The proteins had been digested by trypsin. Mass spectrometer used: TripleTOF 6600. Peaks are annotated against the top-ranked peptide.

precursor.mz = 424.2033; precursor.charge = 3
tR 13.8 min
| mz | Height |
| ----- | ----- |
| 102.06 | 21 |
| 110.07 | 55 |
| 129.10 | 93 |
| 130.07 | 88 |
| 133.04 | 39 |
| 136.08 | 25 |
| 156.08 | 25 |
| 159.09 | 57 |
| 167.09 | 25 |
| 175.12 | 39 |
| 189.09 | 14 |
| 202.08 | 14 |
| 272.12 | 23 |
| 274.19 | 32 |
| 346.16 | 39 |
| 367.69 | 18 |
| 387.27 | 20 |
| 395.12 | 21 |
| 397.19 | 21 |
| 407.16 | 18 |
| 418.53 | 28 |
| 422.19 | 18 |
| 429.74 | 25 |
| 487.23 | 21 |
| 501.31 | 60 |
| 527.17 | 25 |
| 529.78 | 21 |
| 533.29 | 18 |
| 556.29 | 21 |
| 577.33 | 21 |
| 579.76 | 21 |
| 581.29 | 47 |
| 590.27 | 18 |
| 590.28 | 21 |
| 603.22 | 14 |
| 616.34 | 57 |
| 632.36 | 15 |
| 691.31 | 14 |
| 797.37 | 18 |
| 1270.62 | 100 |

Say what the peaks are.
y1 +R: 175.12
y2 +V: 274.19
y3 +L: 387.27
y4 +N: 501.31
y5 +D: 616.34
y7^2+ +NK: 429.74
b4: 527.17
a1: 133.04
precursor-NH3^3+: 418.53
imm(H): 110.07

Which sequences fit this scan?
C(cam)HDNKDNLVR (prob. 99%)

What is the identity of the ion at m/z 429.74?
m/z: 429.74 | Ion: y7^2+ | Description: the last 7 residues (NKDNLVR), charge 2+

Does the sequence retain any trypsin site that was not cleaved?
1, namely after K5.

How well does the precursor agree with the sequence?
Theoretical m/z = 424.2034, thus error = -0.3 ppm.

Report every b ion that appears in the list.
b4.